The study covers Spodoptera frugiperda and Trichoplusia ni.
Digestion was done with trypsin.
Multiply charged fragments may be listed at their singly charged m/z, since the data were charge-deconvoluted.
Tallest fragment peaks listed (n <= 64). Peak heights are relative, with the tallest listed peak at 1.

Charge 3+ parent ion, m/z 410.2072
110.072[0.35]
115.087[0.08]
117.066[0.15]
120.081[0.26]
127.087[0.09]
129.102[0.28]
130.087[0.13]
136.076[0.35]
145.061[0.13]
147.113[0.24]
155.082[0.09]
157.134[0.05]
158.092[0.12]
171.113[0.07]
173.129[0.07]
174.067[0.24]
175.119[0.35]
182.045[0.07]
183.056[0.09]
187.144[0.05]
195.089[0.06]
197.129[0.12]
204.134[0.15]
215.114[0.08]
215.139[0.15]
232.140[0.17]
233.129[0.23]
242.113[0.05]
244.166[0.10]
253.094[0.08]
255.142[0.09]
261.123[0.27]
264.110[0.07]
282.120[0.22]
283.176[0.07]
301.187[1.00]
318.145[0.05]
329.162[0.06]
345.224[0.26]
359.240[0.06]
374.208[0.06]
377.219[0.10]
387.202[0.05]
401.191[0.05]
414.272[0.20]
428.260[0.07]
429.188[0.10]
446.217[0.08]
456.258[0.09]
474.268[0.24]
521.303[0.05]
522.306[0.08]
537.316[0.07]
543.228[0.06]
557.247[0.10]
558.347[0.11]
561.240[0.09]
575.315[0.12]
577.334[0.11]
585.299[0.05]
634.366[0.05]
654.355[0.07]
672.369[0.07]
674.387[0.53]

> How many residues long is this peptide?
Number of residues: 11.

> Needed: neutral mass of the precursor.
1227.600 Da, the result of (m/z minus 1.00728) times 3.

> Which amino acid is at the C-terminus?
Arginine, written R.

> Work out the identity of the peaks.
110.072 imm H; 117.066 a(2); 120.081 imm F; 145.061 b(2); 158.092 y(1)-NH3; 175.119 y(1); 215.114 y(2)-NH3; 232.140 y(2); 264.110 b(3)-H2O; 282.120 b(3); 345.224 y(3); 401.191 a(4); 429.188 b(4); 456.258 y(4)-H2O; 474.268 y(4); 557.247 b(5); 575.315 y(5); 654.355 y(6)-H2O; 672.369 y(6)

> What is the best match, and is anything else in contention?
1) SGHFQPTELGR, probability 99%

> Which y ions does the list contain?
y1, y2, y3, y4, y5 and y6.

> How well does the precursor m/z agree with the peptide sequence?
The theoretical m/z is 410.2072, which gives an error of +0.1 ppm.

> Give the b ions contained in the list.
b2, b3, b4 and b5.

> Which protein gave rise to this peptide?
U5 small nuclear ribonucleoprotein 200 kDa helicase (LOC118278594, A0A9R0F426, Spodoptera frugiperda), residues 981 to 991 (shared; other genes: 2).